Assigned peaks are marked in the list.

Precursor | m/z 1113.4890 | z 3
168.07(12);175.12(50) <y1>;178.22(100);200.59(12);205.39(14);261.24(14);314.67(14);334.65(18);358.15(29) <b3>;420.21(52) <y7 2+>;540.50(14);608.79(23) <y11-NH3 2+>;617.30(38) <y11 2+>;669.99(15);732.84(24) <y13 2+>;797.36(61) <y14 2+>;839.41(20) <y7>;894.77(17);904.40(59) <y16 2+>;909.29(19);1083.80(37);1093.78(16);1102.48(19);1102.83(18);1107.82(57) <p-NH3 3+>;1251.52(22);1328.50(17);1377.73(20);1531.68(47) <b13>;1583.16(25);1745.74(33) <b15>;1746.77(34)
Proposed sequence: GYHLNEEGTRC(+57.02)VDVDEC(+57.02)APPAEPC(+57.02)GRGHR, good, 90%
Calculated mass: 3337.4411 Da | Precursor mass error: +1.2 ppm | Matched intensity: 52% | Bond coverage: 7 of 28 | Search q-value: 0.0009 | Protein match: Fibulin-1 (FBLN1, F6PLV7) | Protein positions: 344-372 | Protein's organism: Macaca mulatta | Observed mass: 3337.445 Da | Stretches of unproven order: G1-H3, L4-D13, V14-D15, C17-A18, P19-E22, P23-H28

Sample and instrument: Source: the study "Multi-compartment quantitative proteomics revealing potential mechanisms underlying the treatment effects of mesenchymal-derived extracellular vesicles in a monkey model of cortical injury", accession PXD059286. Source organism: Macaca mulatta. Conditions of this sample: material: depleted plasma; health: cortical injury of primary motor cortex; time: 14 days after injury (before second infusion). Digestion enzyme: trypsin. Fragment spectra were generated by HCD and measured on Orbitrap Fusion Lumos.